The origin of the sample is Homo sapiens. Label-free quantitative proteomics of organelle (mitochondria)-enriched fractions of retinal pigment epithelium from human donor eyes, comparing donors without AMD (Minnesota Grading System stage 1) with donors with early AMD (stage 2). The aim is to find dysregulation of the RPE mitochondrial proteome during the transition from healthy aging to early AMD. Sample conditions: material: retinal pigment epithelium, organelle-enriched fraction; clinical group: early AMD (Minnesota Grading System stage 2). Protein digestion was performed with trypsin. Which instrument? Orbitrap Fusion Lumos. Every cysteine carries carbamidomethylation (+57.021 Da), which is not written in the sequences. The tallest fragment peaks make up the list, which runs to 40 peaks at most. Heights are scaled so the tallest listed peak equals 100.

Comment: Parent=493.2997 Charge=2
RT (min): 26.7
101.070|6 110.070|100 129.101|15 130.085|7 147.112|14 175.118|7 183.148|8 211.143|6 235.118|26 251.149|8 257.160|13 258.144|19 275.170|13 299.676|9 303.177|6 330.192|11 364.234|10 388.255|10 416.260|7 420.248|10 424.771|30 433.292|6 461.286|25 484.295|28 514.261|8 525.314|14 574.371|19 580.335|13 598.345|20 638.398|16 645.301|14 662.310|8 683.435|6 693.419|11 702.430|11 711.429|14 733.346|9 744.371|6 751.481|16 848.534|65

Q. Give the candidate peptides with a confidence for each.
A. HPLLHIQK, 99%

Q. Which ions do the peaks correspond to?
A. 101.07 = immonium Q | 110.07 = immonium H | 129.10 = y1-H2O+ | 130.09 = y1-NH3+ | 147.11 = y1+ | 183.15 = int. PL-CO | 211.14 = int. PL | 235.12 = b2+ | 251.15 = int. LH | 257.16 = y2-H2O+ | 258.14 = y2-NH3+ | 275.17 = y2+ | 299.68 = b5++ | 330.19 = b3-H2O+ | 364.23 = int. LLH | 388.26 = y3+ | 416.26 = y7-NH3++ | 420.25 = b7++ | 424.77 = y7++ | 433.29 = a4+ | 461.29 = b4+ | 484.30 = precursor-H2O++ | 525.31 = y4+ | 574.37 = int. PLLHI | 580.34 = b5-H2O+ | 598.35 = b5+ | 638.40 = y5+ | 683.44 = a6+ | 693.42 = b6-H2O+ | 702.43 = int. PLLHIQ | 711.43 = b6+ | 751.48 = y6+ | 848.53 = y7+